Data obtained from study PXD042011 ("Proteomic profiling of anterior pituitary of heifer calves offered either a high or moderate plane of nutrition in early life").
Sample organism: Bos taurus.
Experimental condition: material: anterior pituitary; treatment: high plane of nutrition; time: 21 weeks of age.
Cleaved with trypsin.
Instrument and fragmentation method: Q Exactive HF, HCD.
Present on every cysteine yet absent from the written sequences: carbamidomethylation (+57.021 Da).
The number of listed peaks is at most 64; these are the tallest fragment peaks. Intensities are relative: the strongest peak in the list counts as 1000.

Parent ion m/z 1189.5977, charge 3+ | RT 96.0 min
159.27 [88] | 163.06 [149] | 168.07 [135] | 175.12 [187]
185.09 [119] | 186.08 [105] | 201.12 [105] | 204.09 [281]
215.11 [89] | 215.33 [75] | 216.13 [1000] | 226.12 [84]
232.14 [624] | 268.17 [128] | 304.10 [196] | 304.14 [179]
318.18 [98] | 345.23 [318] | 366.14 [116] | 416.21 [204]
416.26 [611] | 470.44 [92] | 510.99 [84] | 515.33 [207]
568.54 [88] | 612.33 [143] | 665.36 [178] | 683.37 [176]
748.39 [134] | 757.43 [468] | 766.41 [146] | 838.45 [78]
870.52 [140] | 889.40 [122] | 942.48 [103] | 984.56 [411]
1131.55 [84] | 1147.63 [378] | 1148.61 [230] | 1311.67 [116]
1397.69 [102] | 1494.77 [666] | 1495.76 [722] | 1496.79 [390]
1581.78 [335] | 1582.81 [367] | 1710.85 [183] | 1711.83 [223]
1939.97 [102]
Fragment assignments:
mz,ion
175.12,y1
232.14,y2
345.23,y3
416.26,y4
515.33,y5
757.43,y7
870.52,y8
984.56,y9
1147.63,y10
1494.77,y13
1581.78,y14
1710.85,y15
416.21,b4
612.33,b6
683.37,b7
942.48,b10
215.11,y2-NH3
665.36,b7-H2O
766.41,b8-H2O
838.45,b9-NH3
185.09,SP internal
201.12,SL internal
268.17,PVA internal
1495.76,y13 isotope
Proposed sequence: VSQTPVATASGPNFSLADLESPSYYNINQVALGR (90%)
Chemical formula: C157H244N42O53; Calculated mass: 3565.7689 Da; Error: +0.7 ppm; Share of listed intensity explained: 59%; Neutral mass: 3565.771 Da